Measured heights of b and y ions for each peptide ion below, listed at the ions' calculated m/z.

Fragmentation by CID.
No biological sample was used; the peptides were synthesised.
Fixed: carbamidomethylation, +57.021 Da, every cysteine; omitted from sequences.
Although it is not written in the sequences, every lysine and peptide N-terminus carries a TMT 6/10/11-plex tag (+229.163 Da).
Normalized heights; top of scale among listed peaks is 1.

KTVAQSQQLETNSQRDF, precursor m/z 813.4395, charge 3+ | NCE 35
294.218 0.02 "b1++"
344.742 0.07 "b2++"
394.276 0.17 "b3++"
429.794 0.14 "b4++"
437.214 0.05 "y3"
493.824 0.30 "b5++"
537.340 0.20 "b6++"
565.273 0.04 "y4"
587.428 0.17 "b1"
601.369 0.46 "b7++"
619.294 0.02 "y10++"
652.305 0.23 "y5"
665.398 1.00 "b8++"
688.476 0.04 "b2"
721.940 0.54 "b9++"
726.839 0.06 "y12++"
766.348 0.16 "y6"
786.461 0.67 "b10++"
787.544 0.20 "b3"
790.869 0.01 "y13++"
836.985 0.13 "b11++"
858.581 0.10 "b4"
867.396 0.41 "y7"
875.921 0.01 "y15++"
894.007 0.14 "b12++"
937.523 0.06 "b13++"
986.640 0.13 "b5"
996.438 0.40 "y8"
1001.552 0.08 "b14++"
1073.672 0.07 "b6"
1109.522 0.29 "y9"
1137.116 0.02 "b16++"
1201.730 0.07 "b7"
1237.581 0.12 "y10"
1329.789 0.02 "b8"
1365.639 0.02 "y11"
1452.671 0.06 "y12"
1651.767 0.02 "y14"

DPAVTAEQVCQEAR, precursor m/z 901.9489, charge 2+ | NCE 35
345.197 0.50 "b1"
375.199 0.01 "y3"
442.250 0.03 "b2"
503.257 0.03 "y4"
513.287 0.17 "b3"
545.751 0.01 "y9++"
612.355 0.25 "b4"
645.809 0.04 "y11++"
663.288 0.10 "y5"
713.403 0.11 "b5"
729.854 0.04 "y13++"
762.356 0.07 "y6"
784.440 0.09 "b6"
890.415 0.08 "y7"
913.483 0.11 "b7"
1019.457 0.14 "y8"
1041.541 0.12 "b8"
1090.495 0.18 "y9"
1140.610 0.13 "b9"
1191.542 0.46 "y10"
1290.611 0.12 "y11"
1300.641 0.03 "b10"
1361.648 0.04 "y12"
1428.699 0.02 "b11"
1458.701 1.00 "y13"
1557.742 0.08 "b12"
1628.779 0.04 "b13"

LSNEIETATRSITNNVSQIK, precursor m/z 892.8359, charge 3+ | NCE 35
343.254 0.24 "b1"
376.276 0.68 "y1"
402.263 0.03 "y5++"
430.286 0.15 "b2"
459.285 0.06 "y6++"
489.360 0.26 "y2"
516.306 0.06 "y7++"
544.329 0.18 "b3"
617.418 0.21 "y3"
623.372 0.06 "y9++"
666.888 0.03 "y10++"
673.372 0.59 "b4"
704.450 0.79 "y4"
716.386 0.21 "b11++"
744.938 0.24 "y11++"
772.928 0.15 "b12++"
786.456 0.41 "b5"
795.462 0.12 "y12++"
803.519 0.35 "y5"
823.452 0.18 "b13++"
830.981 0.29 "y13++"
880.473 0.18 "b14++"
881.505 0.56 "y14++"
915.498 0.53 "b6"
917.562 0.26 "y6"
937.495 0.62 "b15++"
946.026 0.24 "y15++"
987.029 0.50 "b16++"
1002.568 0.65 "y16++"
1016.546 0.21 "b7"
1030.545 0.35 "b17++"
1031.605 0.29 "y7"
1067.089 0.15 "y17++"
1087.583 0.21 "b8"
1094.574 0.71 "b18++"
1124.111 0.21 "y18++"
1132.652 0.26 "y8"
1151.116 0.32 "b19++"
1167.627 1.00 "y19++"
1188.631 0.18 "b9"
1245.736 0.18 "y9"
1332.768 0.18 "y10"
1344.732 0.06 "b10"
1488.870 0.03 "y11"